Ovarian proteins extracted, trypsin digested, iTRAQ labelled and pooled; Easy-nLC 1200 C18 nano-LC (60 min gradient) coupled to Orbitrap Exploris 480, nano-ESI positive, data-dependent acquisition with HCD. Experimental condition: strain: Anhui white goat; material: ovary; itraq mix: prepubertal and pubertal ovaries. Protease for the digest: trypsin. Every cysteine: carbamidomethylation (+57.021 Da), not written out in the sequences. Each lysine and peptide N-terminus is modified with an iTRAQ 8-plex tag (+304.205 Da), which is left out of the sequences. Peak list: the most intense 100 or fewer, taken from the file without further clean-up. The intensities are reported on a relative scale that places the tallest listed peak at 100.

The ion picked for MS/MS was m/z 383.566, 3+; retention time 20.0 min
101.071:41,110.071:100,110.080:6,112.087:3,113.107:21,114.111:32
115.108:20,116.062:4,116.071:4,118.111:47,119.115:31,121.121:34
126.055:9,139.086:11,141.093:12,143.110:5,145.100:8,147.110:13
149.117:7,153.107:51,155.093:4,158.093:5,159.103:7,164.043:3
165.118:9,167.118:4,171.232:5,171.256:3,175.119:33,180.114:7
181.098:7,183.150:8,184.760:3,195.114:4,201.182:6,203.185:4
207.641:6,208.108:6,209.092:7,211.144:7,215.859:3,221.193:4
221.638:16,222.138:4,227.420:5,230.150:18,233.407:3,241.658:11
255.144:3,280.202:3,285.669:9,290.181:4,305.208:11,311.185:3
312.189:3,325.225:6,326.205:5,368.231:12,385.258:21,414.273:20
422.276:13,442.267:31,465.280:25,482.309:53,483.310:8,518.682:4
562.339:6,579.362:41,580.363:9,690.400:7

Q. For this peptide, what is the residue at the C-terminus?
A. Arginine, symbol R.

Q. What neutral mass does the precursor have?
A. 1147.676 Da, calculated as (m/z − 1.00728) × 3.

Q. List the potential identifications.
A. HQPPPIR
P(correct): 0.98

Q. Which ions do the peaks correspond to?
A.
101.071	immonium Q
110.071	immonium H
112.087	immonium R-NH3
113.107	reporter
114.111	reporter
115.108	reporter
118.111	reporter
119.115	reporter
121.121	reporter
158.093	y1-NH3
167.118	internal PP-CO
175.119	y1
183.150	internal PI-CO
195.114	internal PP
211.144	internal PI
221.638	b1^2
222.138	b1^2 isotope
241.658	y4^2
285.669	b2^2
290.181	y5^2
368.231	y3-NH3
385.258	y3
414.273	a1
442.267	b1
465.280	y4-NH3
482.309	y4
483.310	y4 isotope
562.339	y5-NH3
579.362	y5
580.363	y5 isotope
690.400	y6-NH3

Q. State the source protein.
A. Amidohydrolase-related domain-containing protein (A0A8C2NKP9), residues 640 to 646 (not unique: other genes encoding it, 6).